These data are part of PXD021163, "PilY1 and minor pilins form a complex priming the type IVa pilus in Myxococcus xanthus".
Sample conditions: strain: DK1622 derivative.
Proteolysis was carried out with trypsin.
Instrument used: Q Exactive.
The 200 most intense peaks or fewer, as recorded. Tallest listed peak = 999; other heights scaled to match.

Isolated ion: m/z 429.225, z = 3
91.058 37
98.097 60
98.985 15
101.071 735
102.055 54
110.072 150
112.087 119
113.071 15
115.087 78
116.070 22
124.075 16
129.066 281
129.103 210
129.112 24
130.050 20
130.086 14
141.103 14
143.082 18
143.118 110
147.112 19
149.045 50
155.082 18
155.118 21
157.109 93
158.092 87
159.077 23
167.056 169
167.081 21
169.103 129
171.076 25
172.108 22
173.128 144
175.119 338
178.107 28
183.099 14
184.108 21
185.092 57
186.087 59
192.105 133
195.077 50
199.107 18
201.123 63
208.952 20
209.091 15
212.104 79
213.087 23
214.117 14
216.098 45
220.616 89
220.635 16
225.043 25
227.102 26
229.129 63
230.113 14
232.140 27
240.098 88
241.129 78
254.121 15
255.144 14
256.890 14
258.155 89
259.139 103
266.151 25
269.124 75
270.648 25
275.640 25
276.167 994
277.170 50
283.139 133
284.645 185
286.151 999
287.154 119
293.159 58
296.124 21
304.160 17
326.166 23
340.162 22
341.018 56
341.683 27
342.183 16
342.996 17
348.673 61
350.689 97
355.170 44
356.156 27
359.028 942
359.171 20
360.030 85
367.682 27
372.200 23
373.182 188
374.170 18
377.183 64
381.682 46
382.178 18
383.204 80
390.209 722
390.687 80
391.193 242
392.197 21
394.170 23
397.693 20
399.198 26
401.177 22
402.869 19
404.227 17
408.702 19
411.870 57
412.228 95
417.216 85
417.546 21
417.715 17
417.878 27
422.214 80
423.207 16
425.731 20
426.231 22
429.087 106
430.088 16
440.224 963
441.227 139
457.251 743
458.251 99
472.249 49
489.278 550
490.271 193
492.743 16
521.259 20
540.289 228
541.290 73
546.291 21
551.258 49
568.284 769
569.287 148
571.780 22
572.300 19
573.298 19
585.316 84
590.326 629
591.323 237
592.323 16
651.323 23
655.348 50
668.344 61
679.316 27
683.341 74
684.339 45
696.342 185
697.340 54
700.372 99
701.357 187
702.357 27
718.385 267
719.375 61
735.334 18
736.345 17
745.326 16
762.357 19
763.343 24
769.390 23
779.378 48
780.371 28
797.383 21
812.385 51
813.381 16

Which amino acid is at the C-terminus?
Arginine [R].

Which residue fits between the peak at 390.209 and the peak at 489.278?
The gap comes to 99.069. The residue that fits is valine (V), residue mass 99.068.

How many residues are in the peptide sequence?
Peptide length = 11 residues.

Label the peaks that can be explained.
175.119 = y1 +R, 276.167 = y2 +T, 390.209 = y3 +N, 489.278 = y4 +V, 590.326 = y5 +T, 718.385 = y6 +Q, 286.151 = b2 +RE, 383.204 = b3 +P, 192.105 = b3(2+), 440.224 = b4 +G, 220.616 = b4(2+), 568.284 = b5 +Q, 284.645 = b5(2+), 696.342 = b6 +Q, 348.673 = b6(2+), 797.383 = b7 +T, 399.198 = b7(2+), 157.109 = y1-18, 158.092 = y1-17, 259.139 = y2-17, 372.200 = y3-18, 373.182 = y3-17, 472.249 = y4-17, 573.298 = y5-17, 700.372 = y6-18, 701.357 = y6-17, 350.689 = y6-18(2+), 269.124 = b2-17, 183.099 = b3-18(2+), 422.214 = b4-18, 212.104 = b4-17(2+), 551.258 = b5-17, 275.640 = b5-18(2+), 679.316 = b6-17, 340.162 = b6-17(2+), 779.378 = b7-18, 390.687 = b7-17(2+), 129.112 = a1, 258.155 = a2, 412.228 = a4, 540.289 = a5, 668.344 = a6, 769.390 = a7, 155.082 = PG internal, 173.128 = TV-28 internal, 186.087 = GQ internal, 199.107 = EP-28 internal, 201.123 = TV internal, 209.091 = EP-18 internal, 214.117 = VN internal, 216.098 = NT internal, 227.102 = EP internal, 230.113 = QT internal, 283.139 = PGQ internal, 101.071 = imm. Q, 102.055 = imm. E, 112.087 = imm. R-17, 277.170 = y2 iso1, 287.154 = b2 iso1, 441.227 = b4 iso1, 541.290 = a5 iso1, 569.287 = b5 iso1, 697.340 = b6 iso1, 702.357 = y6-17 iso1

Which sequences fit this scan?
REPGQQTVNTR
Chance of being right: 0.99

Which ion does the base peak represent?
m/z 286.151 is labelled b2, which refers to the first 2 residues (RE), charge 1+.

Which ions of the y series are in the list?
y1, y2, y3, y4, y5 and y6.